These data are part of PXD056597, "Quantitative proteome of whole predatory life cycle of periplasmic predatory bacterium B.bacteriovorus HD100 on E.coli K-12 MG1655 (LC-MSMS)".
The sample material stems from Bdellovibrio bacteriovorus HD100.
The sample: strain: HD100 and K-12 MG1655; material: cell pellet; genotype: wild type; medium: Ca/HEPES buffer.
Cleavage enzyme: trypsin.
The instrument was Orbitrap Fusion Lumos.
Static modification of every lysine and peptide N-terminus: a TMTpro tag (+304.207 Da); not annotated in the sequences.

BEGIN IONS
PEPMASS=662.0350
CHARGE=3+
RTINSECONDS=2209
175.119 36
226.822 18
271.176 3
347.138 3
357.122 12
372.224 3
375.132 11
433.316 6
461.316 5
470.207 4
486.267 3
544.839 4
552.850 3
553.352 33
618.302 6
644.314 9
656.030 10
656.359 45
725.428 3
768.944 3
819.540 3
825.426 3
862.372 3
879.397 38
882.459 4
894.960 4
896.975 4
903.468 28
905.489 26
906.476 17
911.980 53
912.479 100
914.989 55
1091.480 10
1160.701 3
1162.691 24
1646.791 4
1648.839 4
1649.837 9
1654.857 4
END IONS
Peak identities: 175.119 y(1); 879.397 y(8); 1091.480 y(10); 461.316 b(1); 553.352 b(4)^2+; 725.428 b(7)^2+; 768.944 b(8)^2+; 905.489 b(11)^2+; 862.372 y(8)-17; 544.839 b(4)-17^2+; 896.975 b(11)-17^2+; 433.316 a(1); 656.030 precursor-18^3+; 656.359 precursor-17^3+
Peptide matches: {"RKPDNVMSASDR": "almost certain"}
Molecular formula: C70[13C]14H144N22[15N]4O26S
Error: +0.7 ppm
Backbone bonds with an ion: 6 of 11
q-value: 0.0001
Source protein: MotA/TolQ/ExbB proton channel domain-containing protein (Bd1168, Q6MNS0)
Protein positions: 92-103
Neutral mass: 1983.083 Da